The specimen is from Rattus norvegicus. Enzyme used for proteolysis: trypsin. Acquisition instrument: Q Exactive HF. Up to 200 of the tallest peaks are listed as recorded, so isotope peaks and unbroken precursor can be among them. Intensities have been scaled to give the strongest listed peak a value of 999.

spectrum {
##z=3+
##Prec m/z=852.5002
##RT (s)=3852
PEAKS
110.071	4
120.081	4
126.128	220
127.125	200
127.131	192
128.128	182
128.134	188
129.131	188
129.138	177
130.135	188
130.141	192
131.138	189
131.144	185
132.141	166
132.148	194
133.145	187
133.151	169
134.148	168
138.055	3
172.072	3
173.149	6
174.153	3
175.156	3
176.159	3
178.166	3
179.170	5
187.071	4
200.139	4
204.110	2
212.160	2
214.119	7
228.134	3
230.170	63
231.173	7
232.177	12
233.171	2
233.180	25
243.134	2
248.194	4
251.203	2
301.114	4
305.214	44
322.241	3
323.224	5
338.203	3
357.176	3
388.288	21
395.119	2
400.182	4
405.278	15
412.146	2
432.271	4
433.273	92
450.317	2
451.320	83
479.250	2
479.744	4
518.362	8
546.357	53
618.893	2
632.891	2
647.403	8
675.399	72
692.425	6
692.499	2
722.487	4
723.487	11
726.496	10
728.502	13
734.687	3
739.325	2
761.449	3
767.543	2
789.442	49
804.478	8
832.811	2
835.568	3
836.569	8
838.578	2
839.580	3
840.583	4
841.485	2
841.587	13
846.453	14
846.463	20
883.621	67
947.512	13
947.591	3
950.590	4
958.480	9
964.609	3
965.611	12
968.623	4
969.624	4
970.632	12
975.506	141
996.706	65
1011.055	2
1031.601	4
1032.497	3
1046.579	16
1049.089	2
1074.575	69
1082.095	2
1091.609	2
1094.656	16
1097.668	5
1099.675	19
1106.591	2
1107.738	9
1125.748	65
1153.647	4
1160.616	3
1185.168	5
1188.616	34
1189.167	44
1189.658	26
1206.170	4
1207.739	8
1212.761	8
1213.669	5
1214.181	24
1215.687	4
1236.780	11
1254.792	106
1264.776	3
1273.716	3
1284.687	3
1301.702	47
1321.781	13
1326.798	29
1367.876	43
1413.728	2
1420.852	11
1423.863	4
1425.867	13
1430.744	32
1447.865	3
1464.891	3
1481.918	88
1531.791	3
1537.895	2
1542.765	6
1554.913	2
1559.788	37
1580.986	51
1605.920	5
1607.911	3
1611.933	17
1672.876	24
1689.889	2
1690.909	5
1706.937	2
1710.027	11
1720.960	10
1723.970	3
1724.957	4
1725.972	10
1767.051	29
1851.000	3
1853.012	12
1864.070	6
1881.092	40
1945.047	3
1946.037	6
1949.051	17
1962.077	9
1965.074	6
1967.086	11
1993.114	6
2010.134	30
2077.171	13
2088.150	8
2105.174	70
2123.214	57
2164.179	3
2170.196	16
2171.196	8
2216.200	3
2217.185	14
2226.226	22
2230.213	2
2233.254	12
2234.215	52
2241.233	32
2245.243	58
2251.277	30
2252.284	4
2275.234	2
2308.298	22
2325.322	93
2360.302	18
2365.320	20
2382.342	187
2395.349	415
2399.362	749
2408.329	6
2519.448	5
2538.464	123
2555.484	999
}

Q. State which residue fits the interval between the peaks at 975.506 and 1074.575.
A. The observed gap, 99.069, agrees with the residue mass of valine (V), 99.068.

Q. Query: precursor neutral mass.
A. 2554.479 Da, calculated as (m/z − 1.00728) × 3.

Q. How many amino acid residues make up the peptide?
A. It contains 14 residues.

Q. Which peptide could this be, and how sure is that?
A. [TMTpro]-QLENGEVNIEELK[TMTpro]K[TMTpro], almost certain, 99%

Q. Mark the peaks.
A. 126.128 reporter ion, 127.125 reporter ion, 127.131 reporter ion, 128.128 reporter ion, 128.134 reporter ion, 129.131 reporter ion, 129.138 reporter ion, 130.135 reporter ion, 130.141 reporter ion, 131.138 reporter ion, 131.144 reporter ion, 132.141 reporter ion, 132.148 reporter ion, 133.145 reporter ion, 133.151 reporter ion, 134.148 reporter ion, 301.114 int(ENG), 305.214 cleaved tag, 357.176 int(LEN), 400.182 int(NGEV), 405.278 a1, 433.273 b1, 451.320 y1, 518.362 a2, 546.357 b2, 618.893 y5-H2O++, 647.403 a3, 675.399 b3, 761.449 a4, 789.442 b4, 804.478 int(EELK[TMTpro]), 846.463 b5, 883.621 y2, 947.512 a6, 958.480 b6-NH3, 975.506 b6, 996.706 y3, 1046.579 a7, 1074.575 b7, 1107.738 y4-H2O, 1125.748 y4, 1160.616 a8, 1188.616 b8, 1236.780 y5-H2O, 1254.792 y5, 1284.687 b9-NH3, 1301.702 b9, 1367.876 y6, 1413.728 b10-NH3, 1430.744 b10, 1464.891 y7-NH3, 1481.918 y7, 1531.791 a11, 1542.765 b11-NH3, 1559.788 b11, 1580.986 y8, 1672.876 b12, 1710.027 y9, 1767.051 y10, 1864.070 y11-NH3, 1881.092 y11, 1993.114 y12-NH3, 2010.134 y12, 2077.171 a13, 2088.150 b13-NH3, 2105.174 b13, 2123.214 y13, 2555.484 precursor

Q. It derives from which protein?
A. Dual specificity calcium/calmodulin-dependent 3',5'-cyclic nucleotide phosphodiesterase 1B (Pde1b, Q01066), residues 44 to 57.

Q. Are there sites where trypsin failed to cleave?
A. The missed-cleavage count is 1, with no cut after K13.

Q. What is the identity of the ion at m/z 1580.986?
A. At m/z 1580.986: y8, corresponding to the last 8 residues (VNIEELKK), charge 1+.